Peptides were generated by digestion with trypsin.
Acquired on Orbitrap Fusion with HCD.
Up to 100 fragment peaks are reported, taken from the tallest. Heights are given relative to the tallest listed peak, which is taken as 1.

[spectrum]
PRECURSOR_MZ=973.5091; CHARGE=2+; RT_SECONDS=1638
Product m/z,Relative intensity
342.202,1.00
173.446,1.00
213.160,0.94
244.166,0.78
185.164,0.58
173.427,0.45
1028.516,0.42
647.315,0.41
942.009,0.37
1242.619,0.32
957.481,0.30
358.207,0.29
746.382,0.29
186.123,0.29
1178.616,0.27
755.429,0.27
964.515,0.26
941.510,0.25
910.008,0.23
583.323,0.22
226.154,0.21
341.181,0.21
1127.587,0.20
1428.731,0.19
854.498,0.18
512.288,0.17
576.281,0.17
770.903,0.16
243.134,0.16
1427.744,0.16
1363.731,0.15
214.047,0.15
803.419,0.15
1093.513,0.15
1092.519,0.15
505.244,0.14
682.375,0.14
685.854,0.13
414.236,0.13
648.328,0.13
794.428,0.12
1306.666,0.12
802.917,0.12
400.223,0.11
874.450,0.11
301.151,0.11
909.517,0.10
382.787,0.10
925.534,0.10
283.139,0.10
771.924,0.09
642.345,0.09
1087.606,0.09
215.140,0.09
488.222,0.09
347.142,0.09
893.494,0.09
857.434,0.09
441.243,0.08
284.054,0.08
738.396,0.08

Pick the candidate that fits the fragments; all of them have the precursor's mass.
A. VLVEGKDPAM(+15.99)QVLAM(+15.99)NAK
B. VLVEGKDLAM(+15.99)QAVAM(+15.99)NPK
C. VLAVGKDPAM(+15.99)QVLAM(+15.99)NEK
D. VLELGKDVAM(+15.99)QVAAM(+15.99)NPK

Which one? D, VLELGKDVAM(+15.99)QVAAM(+15.99)NPK. For the b and y ions, the match counts are 3 for A, 10 for B, 1 for C and 14 for D.

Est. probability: 99%
Identified fragments:
mz,ion
185.164,a2
186.123,int. GK
213.160,b2
215.140,int. LE-CO
226.154,y2-H2O
243.134,int. LE
244.166,y2
301.151,int. GKD
341.181,y3-NH3
342.202,b3
358.207,y3
414.236,int. LGKD
441.243,y4-CH4SO
488.222,y4-NH3
505.244,y4
576.281,y5
583.323,y6-CH4SO
647.315,y6
738.396,b7-NH3
746.382,y7
755.429,b7
802.917,y15^2
803.419,y15^2 13C
854.498,b8
874.450,y8
925.534,b9
941.510,precursor-CH4SO^2
942.009,precursor-CH4SO^2 13C
957.481,y9-CH4SO
1028.516,y10-CH4SO
1092.519,y10
1093.513,y10 13C
1127.587,y11-CH4SO
1242.619,y12-CH4SO